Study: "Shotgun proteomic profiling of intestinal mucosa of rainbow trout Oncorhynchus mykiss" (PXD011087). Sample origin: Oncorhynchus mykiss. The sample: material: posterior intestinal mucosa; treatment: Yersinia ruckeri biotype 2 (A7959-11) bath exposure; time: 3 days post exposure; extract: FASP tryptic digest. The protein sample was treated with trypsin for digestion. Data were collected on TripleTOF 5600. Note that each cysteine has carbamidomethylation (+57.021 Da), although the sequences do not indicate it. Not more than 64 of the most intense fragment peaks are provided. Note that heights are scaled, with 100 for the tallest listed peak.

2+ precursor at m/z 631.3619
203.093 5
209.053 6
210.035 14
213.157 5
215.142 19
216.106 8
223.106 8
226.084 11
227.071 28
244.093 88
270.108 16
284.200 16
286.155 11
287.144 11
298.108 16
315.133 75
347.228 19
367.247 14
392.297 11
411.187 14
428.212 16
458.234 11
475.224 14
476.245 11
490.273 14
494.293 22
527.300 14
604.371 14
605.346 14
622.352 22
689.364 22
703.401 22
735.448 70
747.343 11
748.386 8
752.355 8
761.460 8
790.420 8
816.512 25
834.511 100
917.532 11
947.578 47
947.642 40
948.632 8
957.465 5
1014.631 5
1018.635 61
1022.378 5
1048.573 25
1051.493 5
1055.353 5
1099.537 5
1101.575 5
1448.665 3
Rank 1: DQALVIQFTVK, probability 99%
Mods: none
Molecular formula: C58H96N14O17
Monoisotopic mass: 1260.7078 Da
Precursor error: +1.2 ppm
Explained intensity: 55%
Backbone bonds with an ion: 7 of 10
Residues the ladder does not order: D1-Q2, T9-K11
Peak annotations:
b2-H2O+ 226.084
b2+ 244.093
b3-NH3+ 298.108
b3+ 315.133
y3+ 347.228
b4-NH3+ 411.187
b4+ 428.212
y4+ 494.293
y5+ 622.352
y6+ 735.448
y7-H2O+ 816.512
y7+ 834.511
y8+ 947.578
y9+ 1018.635